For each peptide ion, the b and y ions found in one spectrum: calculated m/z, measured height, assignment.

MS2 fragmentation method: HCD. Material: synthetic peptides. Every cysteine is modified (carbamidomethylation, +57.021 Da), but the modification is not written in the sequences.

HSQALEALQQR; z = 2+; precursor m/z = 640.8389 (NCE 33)
BEGIN PEAKS
175.12 (0.14) (y1)
225.10 (0.75) (b2)
303.18 (0.06) (y2)
353.16 (0.09) (b3)
424.19 (0.15) (b4)
431.24 (0.08) (y3)
537.28 (0.07) (b5)
544.32 (0.08) (y4)
615.36 (0.29) (y5)
666.32 (0.06) (b6)
737.36 (0.06) (b7)
744.40 (0.31) (y6)
850.44 (0.04) (b8)
857.48 (0.35) (y7)
928.52 (0.58) (y8)
978.50 (0.02) (b9)
1056.58 (0.80) (y9)
1143.61 (1.00) (y10)
END PEAKS

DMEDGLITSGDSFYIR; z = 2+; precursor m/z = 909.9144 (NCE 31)
BEGIN PEAKS
175.12 (0.62) (y1)
247.07 (0.16) (b2)
288.20 (0.13) (y2)
376.12 (0.16) (b3)
451.27 (0.02) (y3)
491.14 (0.03) (b4)
548.17 (0.17) (b5)
636.34 (0.05) (y11²⁺)
661.25 (0.31) (b6)
685.37 (0.39) (y5)
774.33 (0.14) (b7)
800.39 (0.10) (y6)
852.40 (0.01) (y15²⁺)
857.42 (0.27) (y7)
875.38 (0.01) (b8)
944.45 (0.53) (y8)
1045.49 (1.00) (y9)
1158.58 (0.79) (y10)
1271.66 (0.14) (y11)
1328.68 (0.16) (y12)
1443.71 (0.08) (y13)
END PEAKS

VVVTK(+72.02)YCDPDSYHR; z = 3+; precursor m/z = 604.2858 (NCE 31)
BEGIN PEAKS
156.59 (0.02) (y2²⁺)
175.12 (1.00) (y1)
199.14 (0.81) (b2)
281.64 (0.05) (y4²⁺)
300.19 (0.04) (b5²⁺)
312.18 (0.12) (y2)
387.68 (0.37) (y6²⁺)
399.26 (0.06) (b4)
475.24 (0.21) (y3)
562.27 (0.46) (y4)
625.29 (0.12) (b10²⁺)
668.81 (0.12) (b11²⁺)
677.30 (0.09) (y5)
762.44 (0.09) (b6)
774.35 (0.75) (y6)
806.86 (0.03) (y12²⁺)
889.38 (0.15) (y7)
922.47 (0.08) (b7)
END PEAKS

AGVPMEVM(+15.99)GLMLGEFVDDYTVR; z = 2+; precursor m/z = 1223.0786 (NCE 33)
BEGIN PEAKS
175.12 (1.00) (y1)
228.13 (0.14) (b3)
325.19 (0.21) (b4)
375.24 (0.12) (y3)
538.30 (0.67) (y4)
585.27 (0.17) (b6)
653.33 (0.43) (y5)
768.35 (0.25) (y6)
1014.49 (0.29) (y8)
1143.53 (0.16) (y9)
1200.55 (0.61) (y10)
1313.64 (0.38) (y11)
END PEAKS

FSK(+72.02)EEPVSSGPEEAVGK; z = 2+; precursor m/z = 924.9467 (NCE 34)
BEGIN PEAKS
147.11 (0.27) (y1)
204.13 (0.18) (y2)
235.11 (0.06) (b2)
303.20 (0.15) (y3)
374.24 (0.12) (y4)
435.22 (0.14) (b3)
503.28 (0.05) (y5)
564.27 (0.11) (b4)
693.31 (0.10) (b5)
729.38 (0.11) (y7)
786.40 (0.14) (y8)
873.43 (0.11) (y9)
960.46 (0.31) (y10)
1059.53 (0.09) (y11)
1156.58 (1.00) (y12)
1285.63 (0.12) (y13)
1414.67 (0.12) (y14)
END PEAKS